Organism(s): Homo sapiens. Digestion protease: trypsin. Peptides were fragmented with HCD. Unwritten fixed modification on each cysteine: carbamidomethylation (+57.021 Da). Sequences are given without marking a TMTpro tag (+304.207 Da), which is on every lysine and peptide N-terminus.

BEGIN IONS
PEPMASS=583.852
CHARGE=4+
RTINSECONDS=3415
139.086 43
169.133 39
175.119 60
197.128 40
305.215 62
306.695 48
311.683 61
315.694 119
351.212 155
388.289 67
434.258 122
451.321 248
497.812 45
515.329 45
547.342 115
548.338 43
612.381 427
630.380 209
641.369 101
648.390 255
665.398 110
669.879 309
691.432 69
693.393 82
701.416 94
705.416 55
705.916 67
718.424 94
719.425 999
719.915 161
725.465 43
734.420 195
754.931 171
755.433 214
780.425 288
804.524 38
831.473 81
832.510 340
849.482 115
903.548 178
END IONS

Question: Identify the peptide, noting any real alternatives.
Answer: KEQTADGVAVIPVLQR (prob. 99%)

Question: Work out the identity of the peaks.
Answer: 612.381 y5, 669.879 b7(2+), 755.433 b9(2+) 13C, 754.931 b9(2+), 641.369 b6(2+), 305.215 tag ion, 175.119 y1, 306.695 y5(2+), 497.812 b3(2+), 515.329 y4, 548.338 b4(2+), 725.465 y6

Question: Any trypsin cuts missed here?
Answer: 1 left uncut: after K1.

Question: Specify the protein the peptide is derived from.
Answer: ADP-sugar pyrophosphatase (NUDT5, Q9UKK9), residues 55 to 70.

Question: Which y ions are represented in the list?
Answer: y1, y4, y5 and y6.